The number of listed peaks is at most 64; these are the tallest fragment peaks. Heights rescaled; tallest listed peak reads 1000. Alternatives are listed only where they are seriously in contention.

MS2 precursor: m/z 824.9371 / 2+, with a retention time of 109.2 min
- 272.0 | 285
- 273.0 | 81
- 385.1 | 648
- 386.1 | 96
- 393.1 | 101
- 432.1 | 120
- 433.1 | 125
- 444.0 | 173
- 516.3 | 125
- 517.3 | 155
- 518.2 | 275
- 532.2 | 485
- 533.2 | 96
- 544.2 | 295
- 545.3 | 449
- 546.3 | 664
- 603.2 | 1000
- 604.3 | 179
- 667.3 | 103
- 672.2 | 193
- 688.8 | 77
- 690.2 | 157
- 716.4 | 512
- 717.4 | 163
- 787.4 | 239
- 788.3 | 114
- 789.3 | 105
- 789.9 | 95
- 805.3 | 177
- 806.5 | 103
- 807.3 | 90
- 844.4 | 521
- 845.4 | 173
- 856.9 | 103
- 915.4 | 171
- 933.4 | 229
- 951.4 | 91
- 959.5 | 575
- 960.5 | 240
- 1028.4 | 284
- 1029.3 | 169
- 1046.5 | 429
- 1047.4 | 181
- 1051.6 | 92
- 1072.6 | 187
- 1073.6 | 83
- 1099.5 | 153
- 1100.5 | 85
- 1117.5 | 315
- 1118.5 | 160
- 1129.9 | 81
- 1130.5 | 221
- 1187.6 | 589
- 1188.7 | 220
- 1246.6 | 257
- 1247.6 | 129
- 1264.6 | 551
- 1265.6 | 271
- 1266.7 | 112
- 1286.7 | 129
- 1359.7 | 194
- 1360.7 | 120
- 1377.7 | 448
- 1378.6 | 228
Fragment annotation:
m/z 272.0: y2 +PR
m/z 385.1: y3 +L
m/z 532.2: y4 +F
m/z 603.2: y5 +A
m/z 716.4: y6 +I
m/z 844.4: y8 +GA
m/z 959.5: y9 +D
m/z 1072.6: y10 +L
m/z 1187.6: y11 +D
m/z 1286.7: y12 +V
m/z 690.2: b7
m/z 805.3: b8 +D
m/z 933.4: b10 +GA
m/z 1046.5: b11 +I
m/z 1117.5: b12 +A
m/z 1264.6: b13 +F
m/z 1377.7: b14 +L
m/z 672.2: b7-H2O
m/z 915.4: b10-H2O
m/z 1028.4: b11-H2O
m/z 1099.5: b12-H2O
m/z 1246.6: b13-H2O
m/z 1359.7: b14-H2O
m/z 787.4: y7 or b8-H2O
m/z 386.1: y3 isotope
m/z 533.2: y4 isotope
m/z 604.3: y5 isotope
m/z 717.4: y6 isotope
m/z 845.4: y8 isotope
m/z 960.5: y9 isotope
m/z 1029.3: b11-H2O isotope
m/z 1047.4: b11 isotope
m/z 1073.6: y10 isotope
m/z 1100.5: b12-H2O isotope
m/z 1118.5: b12 isotope
m/z 1188.7: y11 isotope
m/z 1247.6: b13-H2O isotope
m/z 1265.6: b13 isotope
m/z 1360.7: b14-H2O isotope
m/z 1378.6: b14 isotope
Candidate: GGFTVDLDGAIAFLPR (prob. 0.99)
Molecular formula: C76H117N19O22
Calculated monoisotopic mass: 1647.8621 Da
Error: -1.5 ppm
Backbone bonds with an ion: 10 of 15
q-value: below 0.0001

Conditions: Organism(s): Rhizobium cf. leguminosarum. Recorded for this sample: material: whole cell lysate; treatment: sulfoquinovose. Digested with trypsin. For these measurements the instrument was LTQ Orbitrap Elite and fragmentation was done by CID. Fragments were measured at unit resolution, so match them within 0.5 m/z.